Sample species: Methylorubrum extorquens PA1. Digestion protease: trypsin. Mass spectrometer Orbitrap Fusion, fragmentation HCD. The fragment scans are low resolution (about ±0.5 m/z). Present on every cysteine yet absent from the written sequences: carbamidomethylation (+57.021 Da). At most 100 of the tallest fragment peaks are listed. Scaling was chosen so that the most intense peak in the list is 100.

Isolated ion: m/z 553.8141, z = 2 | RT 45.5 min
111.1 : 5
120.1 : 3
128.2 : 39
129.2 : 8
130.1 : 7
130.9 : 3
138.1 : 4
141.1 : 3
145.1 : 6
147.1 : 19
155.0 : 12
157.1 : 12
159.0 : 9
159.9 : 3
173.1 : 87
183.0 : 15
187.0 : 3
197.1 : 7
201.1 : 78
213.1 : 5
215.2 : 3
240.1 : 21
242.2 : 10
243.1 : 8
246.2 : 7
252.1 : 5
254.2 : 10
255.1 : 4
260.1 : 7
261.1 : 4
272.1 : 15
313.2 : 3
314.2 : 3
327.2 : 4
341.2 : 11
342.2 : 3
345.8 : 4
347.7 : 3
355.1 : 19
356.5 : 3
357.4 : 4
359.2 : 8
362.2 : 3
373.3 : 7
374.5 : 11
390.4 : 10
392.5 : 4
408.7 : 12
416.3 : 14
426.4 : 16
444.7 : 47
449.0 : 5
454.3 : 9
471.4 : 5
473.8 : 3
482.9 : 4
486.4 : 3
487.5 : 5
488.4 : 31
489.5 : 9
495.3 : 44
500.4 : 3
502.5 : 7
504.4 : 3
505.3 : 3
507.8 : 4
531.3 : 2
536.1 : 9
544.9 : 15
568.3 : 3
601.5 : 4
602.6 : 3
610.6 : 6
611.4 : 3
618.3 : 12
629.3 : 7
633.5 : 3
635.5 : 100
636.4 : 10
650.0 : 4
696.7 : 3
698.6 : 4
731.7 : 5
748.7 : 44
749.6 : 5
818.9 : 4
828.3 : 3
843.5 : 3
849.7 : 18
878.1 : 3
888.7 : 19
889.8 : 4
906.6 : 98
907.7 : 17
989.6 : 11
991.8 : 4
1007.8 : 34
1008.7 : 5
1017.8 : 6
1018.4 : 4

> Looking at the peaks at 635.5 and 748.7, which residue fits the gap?
The gap comes to 113.2. The residue that fits is leucine or isoleucine (L/I), residue mass 113.1.

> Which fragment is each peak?
147.1 y1
246.2 y2
374.5 y3
488.4 y4
635.5 y5
748.7 y6
849.7 y7
906.6 y8
1007.8 y9
201.1 b2
359.2 b4
357.4 y3-NH3
471.4 y4-NH3
888.7 y8-H2O
240.1 b3-H2O
341.2 b4-H2O
601.5 b6-H2O
173.1 a2
544.9 prec-H2O(2+)
120.1 immonium F
489.5 y4 isotope
636.4 y5 isotope
749.6 y6 isotope
889.8 y8-H2O isotope
907.7 y8 isotope
1008.7 y9 isotope

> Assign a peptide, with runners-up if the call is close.
VTGTIFNQVK, near certain, 99%

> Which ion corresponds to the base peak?
Identity of m/z 635.5: y5 - the last 5 residues (FNQVK), charge 1+.

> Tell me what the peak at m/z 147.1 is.
m/z 147.1, ion y1, the last residue (K), charge 1+.

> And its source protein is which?
30S ribosomal protein S1 (rpsA, A0A1S1P200), residues 118 to 127.